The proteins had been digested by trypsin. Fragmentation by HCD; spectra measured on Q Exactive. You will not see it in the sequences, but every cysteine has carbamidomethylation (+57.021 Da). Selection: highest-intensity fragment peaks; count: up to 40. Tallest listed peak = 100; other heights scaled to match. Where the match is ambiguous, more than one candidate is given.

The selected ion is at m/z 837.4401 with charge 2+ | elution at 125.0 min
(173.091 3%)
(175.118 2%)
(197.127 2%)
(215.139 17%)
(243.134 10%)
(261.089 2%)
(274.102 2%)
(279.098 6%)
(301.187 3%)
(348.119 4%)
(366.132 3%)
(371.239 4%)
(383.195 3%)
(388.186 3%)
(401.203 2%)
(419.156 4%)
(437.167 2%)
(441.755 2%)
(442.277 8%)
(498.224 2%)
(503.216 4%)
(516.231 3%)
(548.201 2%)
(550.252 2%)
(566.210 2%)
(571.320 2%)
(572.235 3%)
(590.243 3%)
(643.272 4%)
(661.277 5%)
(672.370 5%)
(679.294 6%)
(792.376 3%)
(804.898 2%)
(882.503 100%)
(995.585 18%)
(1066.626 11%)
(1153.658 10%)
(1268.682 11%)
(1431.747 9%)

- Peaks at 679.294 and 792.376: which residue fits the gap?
  The residue matching the gap of 113.082 is leucine or isoleucine (L/I), residue mass 113.084.

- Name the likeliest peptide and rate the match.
  EIYDSALPLTEAPVR
Certainty: 99%

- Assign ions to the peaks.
  y(1) at 175.118, PV internal at 197.127, a(2) at 215.139, b(2) at 243.134, DSA internal at 274.102, YD internal at 279.098, YDS-H2O internal at 348.119, YDS internal at 366.132, y(3) at 371.239, b(3)-H2O at 388.186, YDSA internal at 437.167, y(8)^2 at 441.755, y(4) at 442.277, b(4)-H2O at 503.216, y(5) at 571.320, b(5)-H2O at 590.243, b(6)-H2O at 661.277, y(6) at 672.370, b(6) at 679.294, b(7) at 792.376, y(8) at 882.503, y(9) at 995.585, y(10) at 1066.626, y(11) at 1153.658, y(12) at 1268.682, y(13) at 1431.747

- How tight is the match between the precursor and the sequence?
  m/z calculated: 837.4409. Resulting error: -0.9 ppm.

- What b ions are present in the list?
  b2, b6 and b7.

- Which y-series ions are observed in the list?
  y1, y3, y4, y5, y6, y8, y9, y10, y11, y12 and y13.